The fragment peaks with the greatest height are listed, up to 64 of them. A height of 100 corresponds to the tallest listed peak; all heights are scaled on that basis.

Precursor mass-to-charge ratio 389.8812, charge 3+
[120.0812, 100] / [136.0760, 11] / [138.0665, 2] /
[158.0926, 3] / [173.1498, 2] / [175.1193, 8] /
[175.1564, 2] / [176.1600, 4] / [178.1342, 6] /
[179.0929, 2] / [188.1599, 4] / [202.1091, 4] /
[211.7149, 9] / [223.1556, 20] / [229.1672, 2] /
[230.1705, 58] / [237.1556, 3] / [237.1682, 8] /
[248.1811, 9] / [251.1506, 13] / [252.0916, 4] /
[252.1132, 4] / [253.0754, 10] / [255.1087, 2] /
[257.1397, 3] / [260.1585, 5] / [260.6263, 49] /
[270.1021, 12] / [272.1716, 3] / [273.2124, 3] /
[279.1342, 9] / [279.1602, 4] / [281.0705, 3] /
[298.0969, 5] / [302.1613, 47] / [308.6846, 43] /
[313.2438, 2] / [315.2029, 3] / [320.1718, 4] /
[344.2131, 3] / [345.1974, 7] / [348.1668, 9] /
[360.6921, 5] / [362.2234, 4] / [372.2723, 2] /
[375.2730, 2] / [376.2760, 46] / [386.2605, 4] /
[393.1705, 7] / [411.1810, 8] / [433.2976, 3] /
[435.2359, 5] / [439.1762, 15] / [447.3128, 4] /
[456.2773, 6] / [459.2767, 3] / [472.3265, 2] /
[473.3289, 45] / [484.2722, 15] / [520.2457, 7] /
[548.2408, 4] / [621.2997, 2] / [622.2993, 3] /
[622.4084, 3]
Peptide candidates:
1. HIC(cam)HFPK(tmt) [95%]
Mods: carbamidomethylation on C3 and a TMT 6/10/11-plex tag on K7
Monoisotopic mass: 1166.6222 Da
Precursor mass error: -0.3 ppm
Matched intensity: 45%
Backbone bonds with an ion: 5 of 6
Precursor neutral mass: 1166.622 Da
Order taken from the database: H1-I2
Fragment ions: 120.0812 [immonium F] | 223.1556 [a2] | 230.1705 [intact tag] | 237.1682 [y2^2] | 251.1506 [b2] | 376.2760 [y1] | 393.1705 [b3-H2O] | 411.1810 [b3] | 473.3289 [y2] | 520.2457 [a4] | 548.2408 [b4]

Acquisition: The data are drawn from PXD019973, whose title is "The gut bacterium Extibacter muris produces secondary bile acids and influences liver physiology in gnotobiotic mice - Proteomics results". This sample is of Mus musculus origin. Recorded for this sample: material: liver. The peptides come from proteins digested with trypsin. Acquisition instrument: Q Exactive HF.